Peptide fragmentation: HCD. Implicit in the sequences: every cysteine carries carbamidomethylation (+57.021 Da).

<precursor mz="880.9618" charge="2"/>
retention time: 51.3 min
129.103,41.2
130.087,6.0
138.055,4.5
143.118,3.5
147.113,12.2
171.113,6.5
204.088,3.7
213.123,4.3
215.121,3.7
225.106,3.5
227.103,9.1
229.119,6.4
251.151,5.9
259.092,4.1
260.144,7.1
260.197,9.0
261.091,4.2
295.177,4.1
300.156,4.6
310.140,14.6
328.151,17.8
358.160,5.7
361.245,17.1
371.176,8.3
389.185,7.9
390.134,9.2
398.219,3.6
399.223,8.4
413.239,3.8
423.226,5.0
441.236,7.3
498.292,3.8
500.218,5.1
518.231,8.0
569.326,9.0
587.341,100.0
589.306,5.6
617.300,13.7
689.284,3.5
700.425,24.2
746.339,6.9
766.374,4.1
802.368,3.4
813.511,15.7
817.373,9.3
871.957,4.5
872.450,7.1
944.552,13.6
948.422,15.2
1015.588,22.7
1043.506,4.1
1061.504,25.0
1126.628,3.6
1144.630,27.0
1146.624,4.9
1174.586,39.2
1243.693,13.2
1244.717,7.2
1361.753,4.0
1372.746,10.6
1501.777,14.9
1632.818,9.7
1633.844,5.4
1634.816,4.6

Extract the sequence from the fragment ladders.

With m/z 880.9618 and charge 2+, the precursor has a neutral mass of 1759.909 Da.

We read the y series from the C-terminus, starting from water plus a proton (19.018):
y1 147.113: +128.095 = K
y2 260.197: +113.084 = L/I
y3 361.245: +101.048 = T
y5 587.341: +226.096 = maybe E + P; order not shown
y6 700.425: +113.084 = L/I
y7 813.511: +113.086 = L/I
y8 944.552: +131.041 = M
y9 1015.588: +71.036 = A
y10 1144.630: +129.042 = E
y11 1243.693: +99.063 = V
y12 1372.746: +129.053 = E
y13 1501.777: +129.031 = E
y14 1632.818: +131.041 = M
Spacing between the final y ion and MH+: 128.10 = K

b series, read from the N-terminus, beginning at a proton (1.007):
b2 260.144: +259.137 = maybe K + M; order not shown
b3 389.185: +129.041 = E
b4 518.231: +129.046 = E
b5 617.300: +99.069 = V
b6 746.339: +129.039 = E
b7 817.373: +71.034 = A
b8 948.422: +131.049 = M
b9 1061.504: +113.082 = L/I
b10 1174.586: +113.082 = L/I

Reading, N- to C-terminus: KMEEVEAMLL[226.096]TLK (unresolved stretches are given as masses). I and L are not distinguished.

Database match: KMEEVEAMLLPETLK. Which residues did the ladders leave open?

PE accounts for the 226.096 gap (calc. 226.095).
The whole peptide comes to 1759.910 Da, against 1759.909 measured.

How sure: 99%
Explained peaks:
ion	m/z
y5+	587.34
y1-H2O+	129.10
b10+	1174.59
y10+	1144.63
b9+	1061.50
y6+	700.43
y9+	1015.59
internal-PET	328.15
y3+	361.25
y7+	813.51
b8+	948.42
y13+	1501.78
internal-PET-H2O	310.14
b5+	617.30
y8+	944.55
y11+	1243.69
y1+	147.11
y12+	1372.75
y14+	1632.82
b7+	817.37
internal-MEE	390.13
internal-PE	227.10
y2+	260.20
y5-H2O+	569.33
b3-H2O+	371.18
b4+	518.23
b3+	389.19
internal-LPET	441.24
b2+	260.14
precursor-NH3++	872.45
b6+	746.34
internal-EV	229.12
y1-NH3+	130.09
internal-EEV	358.16
a5+	589.31
b4-H2O+	500.22
internal-VEA	300.16
precursor-H2O++	871.96
internal-ME	261.09
internal-EE	259.09
b9-H2O+	1043.51
y10-H2O+	1126.63